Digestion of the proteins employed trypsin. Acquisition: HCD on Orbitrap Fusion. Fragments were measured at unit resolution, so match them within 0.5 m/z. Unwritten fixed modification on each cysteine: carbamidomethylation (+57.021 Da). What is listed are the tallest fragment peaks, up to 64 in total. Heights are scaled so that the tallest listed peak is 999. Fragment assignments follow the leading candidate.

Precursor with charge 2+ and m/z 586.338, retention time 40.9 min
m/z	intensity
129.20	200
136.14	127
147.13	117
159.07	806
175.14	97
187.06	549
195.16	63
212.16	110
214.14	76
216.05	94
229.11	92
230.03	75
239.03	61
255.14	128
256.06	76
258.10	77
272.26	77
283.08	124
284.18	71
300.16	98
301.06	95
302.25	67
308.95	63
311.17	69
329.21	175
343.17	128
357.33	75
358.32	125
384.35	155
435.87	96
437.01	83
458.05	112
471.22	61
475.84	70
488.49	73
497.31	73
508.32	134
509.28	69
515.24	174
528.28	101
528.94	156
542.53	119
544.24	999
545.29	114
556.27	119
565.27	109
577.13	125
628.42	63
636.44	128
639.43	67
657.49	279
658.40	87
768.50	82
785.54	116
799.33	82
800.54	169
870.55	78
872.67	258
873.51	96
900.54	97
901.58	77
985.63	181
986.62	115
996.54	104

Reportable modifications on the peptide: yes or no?
No, none to report.

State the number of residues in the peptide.
Length: 11 residues.

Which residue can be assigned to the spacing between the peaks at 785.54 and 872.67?
A gap of 87.13 fits serine (S), residue mass 87.03.

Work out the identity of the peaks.
129.20 (y1-H2O), 147.13 (y1), 159.07 (a2), 187.06 (b2), 258.10 (y2-NH3), 272.26 (a3), 300.16 (b3), 329.21 (y3-NH3 or y6++), 497.31 (b5-H2O), 515.24 (b5), 544.24 (y5), 545.29 (y5 M+1), 628.42 (b6), 639.43 (y6-H2O), 657.49 (y6), 658.40 (y6 M+1), 768.50 (y7-NH3), 785.54 (y7), 872.67 (y8), 873.51 (y8 M+1), 985.63 (y9), 986.62 (y9 M+1)

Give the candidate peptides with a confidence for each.
SVISQIPTAQK
Reliability: 99%